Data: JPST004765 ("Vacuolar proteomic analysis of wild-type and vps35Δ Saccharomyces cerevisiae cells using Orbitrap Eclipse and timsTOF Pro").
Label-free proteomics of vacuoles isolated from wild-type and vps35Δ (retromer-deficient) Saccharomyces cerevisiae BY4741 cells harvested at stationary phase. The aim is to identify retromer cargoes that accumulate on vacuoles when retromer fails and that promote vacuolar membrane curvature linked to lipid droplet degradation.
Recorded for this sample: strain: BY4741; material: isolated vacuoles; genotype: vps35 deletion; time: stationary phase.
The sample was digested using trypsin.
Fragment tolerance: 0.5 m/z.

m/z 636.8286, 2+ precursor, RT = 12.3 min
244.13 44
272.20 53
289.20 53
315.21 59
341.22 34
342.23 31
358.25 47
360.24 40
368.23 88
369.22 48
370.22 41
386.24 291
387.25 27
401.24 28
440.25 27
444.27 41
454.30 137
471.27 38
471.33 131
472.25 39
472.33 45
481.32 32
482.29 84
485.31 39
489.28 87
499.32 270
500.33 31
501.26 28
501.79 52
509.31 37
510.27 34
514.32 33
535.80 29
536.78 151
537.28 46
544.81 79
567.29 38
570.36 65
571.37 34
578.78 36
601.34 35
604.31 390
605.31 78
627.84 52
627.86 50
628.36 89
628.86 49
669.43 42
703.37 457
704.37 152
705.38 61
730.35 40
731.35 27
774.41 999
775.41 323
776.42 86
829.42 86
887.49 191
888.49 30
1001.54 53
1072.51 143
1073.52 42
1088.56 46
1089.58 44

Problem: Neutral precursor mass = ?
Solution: The value is 1271.643 Da, the product of (m/z − 1.00728) and 2.

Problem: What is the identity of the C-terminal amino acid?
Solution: R, that is, arginine.

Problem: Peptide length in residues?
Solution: It contains 12 residues.

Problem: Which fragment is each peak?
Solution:
y2 +NR	289.20
y3 +A	360.24
y4 +E	489.28
y5 +D	604.31
y6 +V	703.37
y7 +A	774.41
y8 +I	887.49
y8++	444.27
y9 +N	1001.54
y10 +S	1088.56
y10++	544.81
y11++ +L	601.34
b4	386.24
b5 +I	499.32
b6 +A	570.36
b7 +V	669.43
b4-H2O	368.23
b5-H2O	481.32
b5-NH3	482.29
a3	244.13
a4	358.25
a5	471.33
parent-H2O++	627.86
b4 isotope	387.25
b5 isotope	500.33
y5 isotope	605.31
y6 isotope	704.37
y7 isotope	775.41
y8 isotope	888.49

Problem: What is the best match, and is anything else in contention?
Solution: ALSNIAVDEANR (99%)

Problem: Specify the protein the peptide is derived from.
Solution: Vacuolar protein 8 (VAC8, P39968), residues 231 to 242.

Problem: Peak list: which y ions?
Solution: y2, y3, y4, y5, y6, y7, y8, y9, y10 and y11.

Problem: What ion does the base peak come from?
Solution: Identity of m/z 774.41: y7 - the last 7 residues (AVDEANR), charge 1+.